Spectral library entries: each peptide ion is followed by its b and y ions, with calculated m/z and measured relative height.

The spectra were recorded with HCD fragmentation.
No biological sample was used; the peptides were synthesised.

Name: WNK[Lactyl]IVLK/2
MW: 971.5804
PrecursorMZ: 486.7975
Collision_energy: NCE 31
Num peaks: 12
147.113 100 y(1)
260.197 57 y(2)
301.130 13 b(2)
336.736 2 y(5)(2+)
359.265 34 y(3)
393.758 3 y(6)(2+)
472.349 19 y(4)
501.246 21 b(3)
614.330 5 b(4)
672.465 35 y(5)
713.398 7 b(5)
786.508 89 y(6)

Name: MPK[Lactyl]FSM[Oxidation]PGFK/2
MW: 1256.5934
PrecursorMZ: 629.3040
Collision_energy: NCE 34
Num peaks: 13
147.113 88 y(1)
229.101 5 b(2)
294.181 23 y(2)
351.203 9 y(3)
429.217 36 b(3)
448.255 68 y(4)
515.257 12 y(8)(2+)
563.784 100 y(9)(2+)
682.323 23 y(6)
810.352 11 b(6)
829.391 57 y(7)
1029.507 23 y(8)
1126.560 23 y(9)

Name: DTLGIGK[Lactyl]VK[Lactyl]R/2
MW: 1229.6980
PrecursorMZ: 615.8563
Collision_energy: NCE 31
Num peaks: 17
175.119 27 y(1)
217.082 23 b(2)
330.166 8 b(3)
366.224 1 y(5)(2+)
375.235 14 y(2)
387.187 39 b(4)
422.766 2 y(6)(2+)
474.303 11 y(3)
507.819 8 y(8)(2+)
557.293 3 b(6)
558.343 1 y(9)(2+)
674.420 8 y(4)
731.441 100 y(5)
757.409 2 b(7)
844.525 17 y(6)
901.547 58 y(7)
1014.631 9 y(8)

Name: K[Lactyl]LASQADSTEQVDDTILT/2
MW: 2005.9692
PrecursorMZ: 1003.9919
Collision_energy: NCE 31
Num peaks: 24
120.066 2 y(1)
233.150 47 y(2)
314.207 58 b(2)
385.245 100 b(3)
447.281 4 y(4)
472.277 31 b(4)
552.264 21 b(10)(2+)
562.308 7 y(5)
600.335 94 b(5)
616.294 74 b(11)(2+)
665.828 35 b(12)(2+)
671.372 41 b(6)
776.404 3 y(7)
786.399 42 b(7)
831.379 74 b(15)(2+)
873.431 33 b(8)
904.462 3 y(8)
944.463 17 b(17)(2+)
1103.521 26 b(10)
1231.580 86 b(11)
1330.649 35 b(12)
1445.675 13 b(13)
1560.702 5 b(14)
1622.739 4 y(15)